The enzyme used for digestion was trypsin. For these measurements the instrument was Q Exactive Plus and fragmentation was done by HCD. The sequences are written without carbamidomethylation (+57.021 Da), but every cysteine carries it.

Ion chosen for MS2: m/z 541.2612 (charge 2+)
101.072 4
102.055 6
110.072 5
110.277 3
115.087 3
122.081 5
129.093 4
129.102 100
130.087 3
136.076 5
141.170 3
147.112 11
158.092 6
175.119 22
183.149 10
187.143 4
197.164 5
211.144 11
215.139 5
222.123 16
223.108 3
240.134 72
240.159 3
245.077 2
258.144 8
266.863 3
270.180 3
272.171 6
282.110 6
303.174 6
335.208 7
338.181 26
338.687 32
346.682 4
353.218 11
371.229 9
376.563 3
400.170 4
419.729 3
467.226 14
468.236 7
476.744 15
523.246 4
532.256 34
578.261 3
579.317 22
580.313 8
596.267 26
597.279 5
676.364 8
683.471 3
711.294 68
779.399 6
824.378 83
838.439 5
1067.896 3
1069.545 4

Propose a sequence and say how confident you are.
EKIDEEYR, probability 0.99

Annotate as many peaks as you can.
102.055 a1 | 136.076 immonium Y | 158.092 y1-NH3 | 175.119 y1 | 240.134 b2-H2O | 245.077 int. DE | 258.144 b2 | 338.181 y2 | 353.218 b3-H2O | 371.229 b3 | 467.226 y3 | 476.744 y7^2 | 532.256 precursor-H2O^2 | 578.261 y4-H2O | 596.267 y4 | 711.294 y5 | 824.378 y6

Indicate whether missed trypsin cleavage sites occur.
Cleavage was missed after K2, for a total of 1.

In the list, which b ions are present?
b2 and b3.